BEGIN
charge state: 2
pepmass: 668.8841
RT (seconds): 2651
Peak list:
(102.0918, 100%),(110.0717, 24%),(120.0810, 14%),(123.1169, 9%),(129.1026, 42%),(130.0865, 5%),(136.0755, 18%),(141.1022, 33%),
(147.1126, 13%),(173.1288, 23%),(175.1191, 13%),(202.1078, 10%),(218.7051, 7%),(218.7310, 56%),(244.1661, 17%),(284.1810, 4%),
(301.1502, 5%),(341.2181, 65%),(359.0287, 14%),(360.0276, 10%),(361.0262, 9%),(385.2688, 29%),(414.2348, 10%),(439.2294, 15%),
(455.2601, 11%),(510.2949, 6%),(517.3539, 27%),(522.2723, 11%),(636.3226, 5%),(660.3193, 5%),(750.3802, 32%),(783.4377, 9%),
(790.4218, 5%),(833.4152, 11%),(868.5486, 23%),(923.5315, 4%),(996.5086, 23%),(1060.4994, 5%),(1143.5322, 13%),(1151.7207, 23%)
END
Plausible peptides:
#1 K(+57.02)DLLQQVNPPK, 50%
#2 KD(+57.02)LLQQVNPPK, 20%
#3 (+57.02)-KDLLQQVNPPK, 5%
Measured neutral mass: 1335.754 Da
Ions assigned, taking the likeliest candidate: 341.2181: y3+, 129.1026: y1-H2O+, 244.1661: y2+, 147.1126: y1+, 455.2601: y4+, 414.2348: b3+, 783.4377: b6+, 510.2949: b4-NH3+, 301.1502: b2+, 130.0865: y1-NH3+, 923.5315: y8+

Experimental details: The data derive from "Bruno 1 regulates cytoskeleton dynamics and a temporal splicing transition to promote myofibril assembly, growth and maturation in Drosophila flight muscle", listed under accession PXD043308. Derived from Drosophila melanogaster. Recorded for this sample: material: flight muscle. For digestion, trypsin was used. Acquisition details: instrument Q Exactive HF, fragmentation HCD.